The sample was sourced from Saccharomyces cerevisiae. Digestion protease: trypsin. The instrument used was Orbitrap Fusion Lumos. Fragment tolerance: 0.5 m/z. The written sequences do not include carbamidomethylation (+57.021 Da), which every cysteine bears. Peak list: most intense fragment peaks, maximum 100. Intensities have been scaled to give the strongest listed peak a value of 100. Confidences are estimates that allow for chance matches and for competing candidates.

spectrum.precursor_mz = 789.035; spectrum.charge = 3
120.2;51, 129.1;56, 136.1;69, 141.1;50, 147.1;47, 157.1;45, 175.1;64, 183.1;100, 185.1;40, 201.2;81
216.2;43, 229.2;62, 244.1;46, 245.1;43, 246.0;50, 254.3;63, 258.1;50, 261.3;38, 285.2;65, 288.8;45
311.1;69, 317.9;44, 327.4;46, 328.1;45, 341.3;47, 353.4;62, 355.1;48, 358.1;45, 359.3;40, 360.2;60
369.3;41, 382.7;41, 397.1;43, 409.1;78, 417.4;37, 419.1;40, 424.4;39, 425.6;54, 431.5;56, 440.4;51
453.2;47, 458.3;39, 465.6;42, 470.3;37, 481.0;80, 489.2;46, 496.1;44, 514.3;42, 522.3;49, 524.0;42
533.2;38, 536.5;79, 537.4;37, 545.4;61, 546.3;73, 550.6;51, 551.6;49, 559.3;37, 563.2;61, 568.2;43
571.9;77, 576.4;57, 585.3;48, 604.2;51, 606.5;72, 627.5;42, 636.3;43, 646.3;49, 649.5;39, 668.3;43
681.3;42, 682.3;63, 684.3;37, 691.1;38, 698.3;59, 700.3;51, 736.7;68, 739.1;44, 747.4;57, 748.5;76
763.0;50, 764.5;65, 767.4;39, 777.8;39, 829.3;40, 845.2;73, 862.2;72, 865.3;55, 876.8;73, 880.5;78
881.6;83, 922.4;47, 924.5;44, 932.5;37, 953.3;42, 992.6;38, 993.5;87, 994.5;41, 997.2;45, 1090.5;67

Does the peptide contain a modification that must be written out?
Affirmative: phosphorylation on S3 and phosphorylation on S4.

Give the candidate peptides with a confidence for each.
RKS[+79.9663]S[+79.9663]IIDIDSPLEDNEFVK (95%)

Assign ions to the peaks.
120.2: F immonium, 129.1: a1 or y1-H2O, 147.1: y1, 285.2: b2, 522.3: y4, 636.3: y5, 747.4: b6-H3PO4, 880.5: y7, 922.4: b15++, 993.5: y8, 994.5: y8 M+1, 1090.5: y9

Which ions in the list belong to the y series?
y1, y4, y5, y7, y8 and y9.

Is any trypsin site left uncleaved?
The number of missed sites is 2: after R1 and K2.

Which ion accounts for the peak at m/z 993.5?
The signal at m/z 993.5 corresponds to y8, namely the last 8 residues (LEDNEFVK), charge 1+.

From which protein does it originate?
Guanine nucleotide exchange factor subunit RGP1 (RGP1, P16664), residues 361 to 379.